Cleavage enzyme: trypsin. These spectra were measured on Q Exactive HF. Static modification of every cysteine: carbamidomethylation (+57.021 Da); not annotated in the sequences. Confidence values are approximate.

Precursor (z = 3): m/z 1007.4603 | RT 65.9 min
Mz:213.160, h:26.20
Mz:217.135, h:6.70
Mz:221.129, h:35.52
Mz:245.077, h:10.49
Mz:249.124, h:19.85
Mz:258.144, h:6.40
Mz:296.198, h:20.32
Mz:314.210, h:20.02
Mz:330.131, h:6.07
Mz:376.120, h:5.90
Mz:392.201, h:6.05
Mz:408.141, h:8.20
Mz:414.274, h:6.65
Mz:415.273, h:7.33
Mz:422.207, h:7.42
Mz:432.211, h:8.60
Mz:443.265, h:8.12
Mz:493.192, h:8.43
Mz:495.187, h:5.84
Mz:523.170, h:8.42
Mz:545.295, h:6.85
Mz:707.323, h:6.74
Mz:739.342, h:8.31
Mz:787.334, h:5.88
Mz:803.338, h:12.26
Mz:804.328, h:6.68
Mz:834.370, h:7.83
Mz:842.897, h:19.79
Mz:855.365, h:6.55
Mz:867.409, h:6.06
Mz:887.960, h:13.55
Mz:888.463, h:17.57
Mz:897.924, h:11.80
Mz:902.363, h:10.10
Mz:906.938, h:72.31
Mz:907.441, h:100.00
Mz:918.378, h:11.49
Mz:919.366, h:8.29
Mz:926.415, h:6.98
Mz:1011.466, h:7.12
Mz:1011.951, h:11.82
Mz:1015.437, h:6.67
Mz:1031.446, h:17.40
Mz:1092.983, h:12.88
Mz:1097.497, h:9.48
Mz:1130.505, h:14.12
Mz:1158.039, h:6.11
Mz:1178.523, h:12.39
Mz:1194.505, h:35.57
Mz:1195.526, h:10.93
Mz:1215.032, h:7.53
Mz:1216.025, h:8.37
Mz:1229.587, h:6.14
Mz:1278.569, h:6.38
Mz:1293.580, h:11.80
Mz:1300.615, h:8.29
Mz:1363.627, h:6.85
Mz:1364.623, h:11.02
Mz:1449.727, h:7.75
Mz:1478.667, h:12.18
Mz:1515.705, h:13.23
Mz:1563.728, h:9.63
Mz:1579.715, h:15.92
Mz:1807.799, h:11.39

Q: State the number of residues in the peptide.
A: The peptide has 25 residues.

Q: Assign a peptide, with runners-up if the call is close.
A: {"LVTFMDEYDVDITNAVYLDHDEM[+15.9949]QK": "99%"}

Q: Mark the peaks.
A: y9 (1194.505), b2 (213.160), b3-H2O (296.198), b3 (314.210), y8 (1031.446), y13 (1579.715), y13-CH4SO (1515.705), y18(2+) (1092.983), y6 (803.338), y12 (1478.667), y10 (1293.580), y7 (918.378), y15 (1807.799), y11 (1364.623), b10-H2O (1195.526), int(YDVD) (493.192), int(DEYD) (523.170), y6-CH4SO (739.342), y11-CH4SO (1300.615), int(DEY) (408.141), b4-H2O (443.265), y20(2+) (1215.032), y3 (422.207), y17(2+) (1011.466), y2-NH3 (258.144), y10-CH4SO (1229.587), int(DVD) (330.131), int(MDE) (376.120)

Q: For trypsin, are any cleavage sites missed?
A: It has none.

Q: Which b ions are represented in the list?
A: b2 and b3.

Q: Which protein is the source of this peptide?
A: Basic juvenile hormone-suppressible protein 1 (LOC113509921, A0A6J1WF64), residues 475 to 499.